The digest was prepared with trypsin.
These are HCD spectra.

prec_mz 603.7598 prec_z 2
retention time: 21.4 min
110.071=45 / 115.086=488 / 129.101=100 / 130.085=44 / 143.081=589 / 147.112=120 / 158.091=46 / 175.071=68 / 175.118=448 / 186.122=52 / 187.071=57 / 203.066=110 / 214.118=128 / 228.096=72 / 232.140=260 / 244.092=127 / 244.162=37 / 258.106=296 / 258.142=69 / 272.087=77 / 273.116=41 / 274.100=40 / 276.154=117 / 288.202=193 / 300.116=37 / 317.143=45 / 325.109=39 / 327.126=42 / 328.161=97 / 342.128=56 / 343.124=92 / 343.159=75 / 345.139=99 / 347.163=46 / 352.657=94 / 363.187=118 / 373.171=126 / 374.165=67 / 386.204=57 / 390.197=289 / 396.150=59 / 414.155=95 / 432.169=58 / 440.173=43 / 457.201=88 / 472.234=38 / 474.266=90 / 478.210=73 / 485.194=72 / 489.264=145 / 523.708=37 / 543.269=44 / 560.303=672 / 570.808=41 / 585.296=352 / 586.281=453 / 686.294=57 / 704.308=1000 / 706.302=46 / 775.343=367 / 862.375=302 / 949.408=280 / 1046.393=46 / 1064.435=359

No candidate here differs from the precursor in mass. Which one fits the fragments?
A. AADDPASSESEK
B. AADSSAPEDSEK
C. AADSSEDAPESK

B = AADSSAPEDSEK.

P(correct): 99%
Peak identities: {"a2": 115.086, "y1-H2O": 129.101, "y1-NH3": 130.085, "b2": 143.081, "y1": 147.112, "int(SS)": 175.071, "int(AD)": 187.071, "int(DS)": 203.066, "b3": 258.106, "y2-H2O": 258.142, "int(ADS)": 274.100, "y2": 276.154, "a4": 317.143, "b4-H2O": 327.126, "int(PED)": 342.128, "int(SSAP)": 343.159, "b4": 345.139, "y6(2+)": 352.657, "y3": 363.187, "b5": 432.169, "y4": 478.210, "b6-H2O": 485.194, "y6-H2O": 686.294, "y6": 704.308, "y7": 775.343, "y8": 862.375, "y9": 949.408, "y10": 1064.435}